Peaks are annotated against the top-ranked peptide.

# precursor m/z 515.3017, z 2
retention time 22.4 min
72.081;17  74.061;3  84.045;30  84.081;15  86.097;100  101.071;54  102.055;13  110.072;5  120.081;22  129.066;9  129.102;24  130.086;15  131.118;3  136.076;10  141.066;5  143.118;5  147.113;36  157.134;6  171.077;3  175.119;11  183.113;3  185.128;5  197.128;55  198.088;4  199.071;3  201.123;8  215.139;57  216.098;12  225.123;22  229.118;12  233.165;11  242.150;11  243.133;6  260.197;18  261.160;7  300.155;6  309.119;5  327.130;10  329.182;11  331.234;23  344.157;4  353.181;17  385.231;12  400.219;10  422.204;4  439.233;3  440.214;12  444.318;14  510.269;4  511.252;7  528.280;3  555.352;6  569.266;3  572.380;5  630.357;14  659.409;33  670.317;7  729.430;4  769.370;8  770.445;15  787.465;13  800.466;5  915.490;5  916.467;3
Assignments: 84.045 Imm-E-H2O | 84.081 Imm-K-NH3 | 86.097 Imm-L/I | 101.071 Imm-Q | 102.055 a1 | 129.102 y1-H2O | 130.086 y1-NH3 | 147.113 y1 | 157.134 internal-LA-CO | 185.128 internal-LA | 198.088 internal-QS-H2O | 215.139 a2 | 216.098 internal-QS | 225.123 b2-H2O | 242.150 internal-LQ | 243.133 b2 | 260.197 y2 | 329.182 internal-LQS | 331.234 y3 | 344.157 internal-QSQ | 353.181 b3-H2O | 385.231 y7-H2O^2+ | 400.219 internal-SQLA | 440.214 b4-H2O | 444.318 y4 | 555.352 y5-NH3 | 572.380 y5 | 659.409 y6 | 770.445 y7-NH3 | 787.465 y7
Matches:
- ELQSQLALK | 0.99
Modified residues: none
Calculated mass: 1028.5866 Da
Bond coverage: 7 of 8
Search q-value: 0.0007
Protein: Keratin, type I cytoskeletal 10 (KRT10, P13645)
Protein positions: 378-386
Neutral mass: 1028.589 Da
Peptide ends: one end was not made by the enzyme
Order not shown by the fragments: E1-L2

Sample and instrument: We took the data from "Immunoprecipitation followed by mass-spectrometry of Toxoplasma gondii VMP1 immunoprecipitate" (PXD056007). The biological material was derived from Toxoplasma gondii RH. Conditions of this sample: strain: RH TIR1; material: tachyzoites grown in human foreskin fibroblasts; genotype: parental (RHTIR1); treatment: no auxin (IAA); time: 48 h post-infection; extract: anti-HA immunoprecipitate. Enzyme used for proteolysis: trypsin. Fragmentation by HCD; spectra measured on Q Exactive HF.